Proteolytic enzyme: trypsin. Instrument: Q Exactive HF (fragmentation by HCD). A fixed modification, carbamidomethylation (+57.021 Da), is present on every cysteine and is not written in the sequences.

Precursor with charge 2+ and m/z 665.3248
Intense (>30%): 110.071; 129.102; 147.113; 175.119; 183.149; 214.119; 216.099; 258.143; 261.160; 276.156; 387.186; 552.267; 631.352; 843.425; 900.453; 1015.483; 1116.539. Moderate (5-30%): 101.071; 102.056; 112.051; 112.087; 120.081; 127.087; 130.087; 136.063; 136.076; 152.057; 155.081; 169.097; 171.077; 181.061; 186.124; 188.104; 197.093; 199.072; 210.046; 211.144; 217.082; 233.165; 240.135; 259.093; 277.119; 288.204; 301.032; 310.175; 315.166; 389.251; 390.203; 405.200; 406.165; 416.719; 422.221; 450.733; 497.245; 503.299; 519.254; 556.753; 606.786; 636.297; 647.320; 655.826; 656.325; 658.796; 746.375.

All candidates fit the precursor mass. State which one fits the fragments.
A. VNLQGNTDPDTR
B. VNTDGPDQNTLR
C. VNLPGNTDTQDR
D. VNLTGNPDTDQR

The answer is VNTDGPDQNTLR, option B.

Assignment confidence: firm
Peak assignments: 900.453 y8, 214.119 b2, 175.119 y1, 843.425 y7, 1015.483 y9, 631.352 y5, 1116.539 y10, 197.093 b2-NH3, 656.325 precursor-H2O(2+), 422.221 y7(2+), 288.204 y2, 101.071 immonium Q, 503.299 y4, 450.733 y8(2+), 746.375 y6, 315.166 b3, 389.251 y3, 112.087 immonium R-NH3, 606.786 y11-H2O(2+), 186.124 a2